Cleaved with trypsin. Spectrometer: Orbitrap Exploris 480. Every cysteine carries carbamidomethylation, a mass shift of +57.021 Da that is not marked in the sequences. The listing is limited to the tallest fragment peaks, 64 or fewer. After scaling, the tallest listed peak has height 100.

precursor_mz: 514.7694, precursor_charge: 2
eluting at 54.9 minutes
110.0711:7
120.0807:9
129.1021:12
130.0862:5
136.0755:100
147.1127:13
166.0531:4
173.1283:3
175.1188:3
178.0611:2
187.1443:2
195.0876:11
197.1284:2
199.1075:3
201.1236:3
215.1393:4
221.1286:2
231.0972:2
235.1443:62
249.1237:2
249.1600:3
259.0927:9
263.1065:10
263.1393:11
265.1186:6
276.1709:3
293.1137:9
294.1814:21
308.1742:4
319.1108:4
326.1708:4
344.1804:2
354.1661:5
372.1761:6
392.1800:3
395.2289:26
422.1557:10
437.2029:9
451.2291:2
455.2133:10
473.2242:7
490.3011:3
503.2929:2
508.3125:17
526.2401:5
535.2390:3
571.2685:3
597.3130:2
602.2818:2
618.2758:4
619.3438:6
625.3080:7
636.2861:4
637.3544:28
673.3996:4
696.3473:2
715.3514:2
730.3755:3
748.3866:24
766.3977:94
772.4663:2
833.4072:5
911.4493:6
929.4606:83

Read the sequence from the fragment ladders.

The precursor has m/z 514.7694 and charge 2+, which gives a neutral mass of 1027.524 Da.

With water plus a proton (19.018) as the starting point, the y ladder from the C-terminus reads:
y1 147.1127: +128.0949 = K
y2 294.1814: +147.0687 = F
y3 395.2289: +101.0475 = T
y4 508.3125: +113.0836 = L/I
y5 637.3544: +129.0419 = E
y6 766.3977: +129.0433 = E
y7 929.4606: +163.0629 = Y
Remainder from the last y ion to MH+: 99.07 = V

b series read N-terminus first; origin at a proton (1.007):
b2 263.1393: +262.1320 = possibly V + Y (order not shown)
b3 392.1800: +129.0407 = E

The peptide in the match is VYEELTFK, at 1027.523 Da by calculation. These steps cannot tell L from I.

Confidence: secure
Annotated peaks:
- 120.0807: F immonium
- 129.1021: y1-H2O
- 130.0862: y1-NH3
- 136.0755: Y immonium
- 147.1127: y1
- 187.1443: internal LT-CO
- 197.1284: internal LT-H2O
- 215.1393: internal LT
- 221.1286: internal TF-CO
- 231.0972: internal EE-CO
- 235.1443: a2
- 249.1237: internal TF
- 259.0927: internal EE
- 263.1393: b2
- 265.1186: internal YE-CO
- 276.1709: y2-H2O
- 293.1137: internal YE
- 294.1814: y2
- 326.1708: internal ELT-H2O
- 344.1804: internal ELT
- 354.1661: internal EEL-H2O
- 372.1761: internal EEL
- 392.1800: b3
- 395.2289: y3
- 422.1557: internal YEE
- 473.2242: internal EELT
- 490.3011: y4-H2O
- 508.3125: y4
- 535.2390: internal YEEL
- 619.3438: y5-H2O
- 637.3544: y5
- 748.3866: y6-H2O
- 766.3977: y6
- 911.4493: y7-H2O
- 929.4606: y7